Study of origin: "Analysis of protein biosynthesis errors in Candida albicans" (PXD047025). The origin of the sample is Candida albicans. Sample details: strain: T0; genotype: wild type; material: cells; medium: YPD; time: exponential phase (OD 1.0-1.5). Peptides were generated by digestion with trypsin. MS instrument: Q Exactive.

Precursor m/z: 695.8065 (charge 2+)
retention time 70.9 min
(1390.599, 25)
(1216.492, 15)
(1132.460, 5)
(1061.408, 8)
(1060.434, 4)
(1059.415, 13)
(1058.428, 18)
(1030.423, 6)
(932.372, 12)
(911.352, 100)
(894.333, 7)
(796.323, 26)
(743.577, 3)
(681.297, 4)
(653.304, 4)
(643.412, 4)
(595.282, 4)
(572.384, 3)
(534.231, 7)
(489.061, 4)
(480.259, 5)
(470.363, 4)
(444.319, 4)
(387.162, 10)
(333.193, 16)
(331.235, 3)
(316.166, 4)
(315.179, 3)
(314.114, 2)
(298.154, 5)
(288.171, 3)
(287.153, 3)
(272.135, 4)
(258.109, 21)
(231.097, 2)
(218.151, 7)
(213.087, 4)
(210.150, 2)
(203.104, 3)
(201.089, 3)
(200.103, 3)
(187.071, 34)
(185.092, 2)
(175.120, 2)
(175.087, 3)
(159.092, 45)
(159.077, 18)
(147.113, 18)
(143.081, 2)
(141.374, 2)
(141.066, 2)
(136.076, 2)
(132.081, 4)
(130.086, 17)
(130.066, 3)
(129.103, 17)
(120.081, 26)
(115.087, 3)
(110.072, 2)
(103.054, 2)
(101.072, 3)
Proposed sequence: RDDFFDDFWK (prob. 0.99)
Precursor error: -0.4 ppm; Bond coverage: 8 of 9; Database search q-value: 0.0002; Protein match: Small heat shock protein 21 (HSP21, Q5AHH4); Organism: Candida albicans; Measured neutral mass: 1389.598 Da; Stretches of unproven order: R1-D2
Peak labels:
120.081 immonium F
129.103 y1-H2O
130.086 y1-NH3
147.113 y1
159.092 immonium W
272.135 b2
315.179 y2-H2O
316.166 y2-NH3
333.193 y2
387.162 b3
480.259 y3
534.231 b4
595.282 y4
653.304 a5
681.297 b5
796.323 b6
894.333 b7-NH3
911.352 b7
1030.423 a8
1058.428 b8
1216.492 y9-H2O
1390.599 parent